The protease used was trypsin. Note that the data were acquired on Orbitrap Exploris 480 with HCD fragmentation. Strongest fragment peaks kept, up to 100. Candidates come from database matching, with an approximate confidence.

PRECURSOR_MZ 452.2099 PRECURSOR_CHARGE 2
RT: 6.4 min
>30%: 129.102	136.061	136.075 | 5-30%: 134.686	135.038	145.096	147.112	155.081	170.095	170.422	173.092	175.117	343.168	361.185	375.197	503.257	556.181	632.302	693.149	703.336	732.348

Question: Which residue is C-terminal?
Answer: Arginine (R).

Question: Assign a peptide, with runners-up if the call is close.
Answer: EAAEQAER
Chance of being right: 99%
Other contenders: none close

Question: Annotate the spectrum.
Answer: 173.092: a2, 175.117: y1, 343.168: y6-18(2+), 375.197: y3, 503.257: y4, 632.302: y5, 703.336: y6

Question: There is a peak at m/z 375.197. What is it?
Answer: The identity of the m/z 375.197 peak is y3: the last 3 residues (AER), charge 1+.

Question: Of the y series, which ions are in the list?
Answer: y1, y3, y4, y5 and y6.

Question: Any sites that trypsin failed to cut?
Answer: None were missed.